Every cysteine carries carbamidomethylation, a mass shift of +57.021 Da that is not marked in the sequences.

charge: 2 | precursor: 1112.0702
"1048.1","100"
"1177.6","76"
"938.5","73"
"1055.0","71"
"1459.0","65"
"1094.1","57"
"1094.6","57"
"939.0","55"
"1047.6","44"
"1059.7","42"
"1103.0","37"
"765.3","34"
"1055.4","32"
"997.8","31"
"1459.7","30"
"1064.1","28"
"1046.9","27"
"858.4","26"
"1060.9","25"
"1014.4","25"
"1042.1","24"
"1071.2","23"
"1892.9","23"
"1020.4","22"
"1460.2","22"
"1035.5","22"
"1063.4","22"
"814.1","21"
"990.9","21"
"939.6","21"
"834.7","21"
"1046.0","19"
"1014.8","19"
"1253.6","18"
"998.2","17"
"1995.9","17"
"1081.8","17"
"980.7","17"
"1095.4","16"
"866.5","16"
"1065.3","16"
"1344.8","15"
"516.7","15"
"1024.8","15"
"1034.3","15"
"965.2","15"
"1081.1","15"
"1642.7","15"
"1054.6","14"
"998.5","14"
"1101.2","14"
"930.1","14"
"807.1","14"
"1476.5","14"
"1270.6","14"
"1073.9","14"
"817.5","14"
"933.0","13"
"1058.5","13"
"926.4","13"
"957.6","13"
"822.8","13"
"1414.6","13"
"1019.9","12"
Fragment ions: y11 1177.6; y14 1459.0; y19^2+ 1047.6; precursor-H2O^2+ 1103.0; b6 765.3; y10 1014.4; b17 1892.9; y13-NH3 1344.8; y9 957.6
Sequences that fit: {"EKYETNPALYGELAKGQSPK": "strong, 90%"}
Modified residues: none
Precursor mass error: +1.8 ppm
Bond coverage: 6 of 19
Stretches of unproven order: K2-N6, P7-L9, E12-Q17, S18-K20

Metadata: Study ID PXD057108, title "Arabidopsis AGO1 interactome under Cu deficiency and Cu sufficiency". The sample analysed here came from Arabidopsis thaliana. Conditions of this sample: strain: Col-0; material: seedlings; time: 12 days growth; extract: Strep-Tactin affinity purification of TST-AGO1 complexes. Proteins were subjected to digestion with trypsin. MS instrument: Orbitrap Fusion | fragmentation: CID. MS2 resolution: low (0.5 m/z tolerance).